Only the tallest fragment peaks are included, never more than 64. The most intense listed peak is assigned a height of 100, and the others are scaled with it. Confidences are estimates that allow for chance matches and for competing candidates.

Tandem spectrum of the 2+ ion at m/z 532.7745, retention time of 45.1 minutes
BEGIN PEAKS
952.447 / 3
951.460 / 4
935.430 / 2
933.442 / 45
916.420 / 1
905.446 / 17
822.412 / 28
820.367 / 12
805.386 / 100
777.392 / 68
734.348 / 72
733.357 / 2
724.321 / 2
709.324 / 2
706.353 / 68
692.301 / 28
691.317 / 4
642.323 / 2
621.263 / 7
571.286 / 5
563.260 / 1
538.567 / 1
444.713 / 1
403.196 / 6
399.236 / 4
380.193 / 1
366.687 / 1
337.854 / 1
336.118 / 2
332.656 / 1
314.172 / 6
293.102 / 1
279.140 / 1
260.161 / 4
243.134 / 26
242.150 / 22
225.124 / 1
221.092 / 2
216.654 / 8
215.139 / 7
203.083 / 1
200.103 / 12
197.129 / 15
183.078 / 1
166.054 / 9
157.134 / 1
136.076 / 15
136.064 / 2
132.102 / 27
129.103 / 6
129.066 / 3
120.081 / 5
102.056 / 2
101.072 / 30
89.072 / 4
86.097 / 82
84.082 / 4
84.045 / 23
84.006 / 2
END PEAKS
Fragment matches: 805.386 is b7, 86.097 is imm(L/I), 734.348 is b6, 706.353 is a6, 777.392 is a7, 933.442 is b8, 101.072 is imm(Q), 822.412 is y7, 132.102 is y1, 243.134 is b2, 84.045 is imm(E-H2O), 242.150 is y2-H2O, 905.446 is a8, 136.076 is imm(Y), 200.103 is internal-AQ, 215.139 is a2, 403.196 is b7²⁺, 314.172 is y3-NH3, 571.286 is b5, 260.161 is y2, 399.236 is b3, 951.460 is y8, 336.118 is internal-DGY, 221.092 is internal-GY, 102.056 is imm(E), 916.420 is b8-NH3, 225.124 is b2-H2O
Potential peptides:
1. IERDGYAQI, near certain, 99%
PTMs: none
Elemental formula: C46H73N13O16
Mass error: +4.3 ppm
Intensity explained: 83%
Observed mass: 1063.534 Da
Order not shown by the fragments: D4-G5

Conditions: The sample is from Homo sapiens. Digestion protocol: none (no protease). Mass spectrometer used: orbitrap.